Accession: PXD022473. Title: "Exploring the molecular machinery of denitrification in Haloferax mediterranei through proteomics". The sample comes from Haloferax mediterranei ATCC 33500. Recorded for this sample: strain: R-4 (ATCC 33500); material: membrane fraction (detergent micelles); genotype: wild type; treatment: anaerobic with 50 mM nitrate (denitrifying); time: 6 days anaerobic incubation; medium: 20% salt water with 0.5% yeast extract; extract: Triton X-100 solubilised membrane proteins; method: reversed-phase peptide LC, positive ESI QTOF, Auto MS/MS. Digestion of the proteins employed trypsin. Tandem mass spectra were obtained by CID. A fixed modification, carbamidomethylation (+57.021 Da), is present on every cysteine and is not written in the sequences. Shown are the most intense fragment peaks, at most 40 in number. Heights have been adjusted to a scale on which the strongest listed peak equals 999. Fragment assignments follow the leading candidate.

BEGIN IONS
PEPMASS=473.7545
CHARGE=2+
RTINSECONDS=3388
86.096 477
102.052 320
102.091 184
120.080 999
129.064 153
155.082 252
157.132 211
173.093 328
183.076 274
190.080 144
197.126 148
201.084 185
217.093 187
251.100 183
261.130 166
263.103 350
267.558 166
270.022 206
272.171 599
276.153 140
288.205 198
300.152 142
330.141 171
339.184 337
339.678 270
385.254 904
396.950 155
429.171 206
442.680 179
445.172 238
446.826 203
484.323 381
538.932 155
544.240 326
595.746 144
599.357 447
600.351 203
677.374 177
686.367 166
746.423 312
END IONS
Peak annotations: Imm-F (120.080), y(3)+ (385.254), y(2)+ (272.171), Imm-L/I (86.096), y(5)+ (599.357), y(4)+ (484.323), internal FD (263.103), a(2)+ (173.093), b(5)-H2O+ (544.240), y(6)+ (746.423), b(2)-H2O+ (183.076), b(4)-H2O+ (445.172), b(2)+ (201.084), b(3)-H2O+ (330.141)
Possible identities:
1. EAFDVIPR (0.99)
Calculated mass: 945.4920 Da; Error: +2.6 ppm; Explained intensity: 55%; Cleavages seen: 5 of 7; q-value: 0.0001; From protein: AMP-dependent synthetase (acs, I3R3Z5); Position in protein: 322-329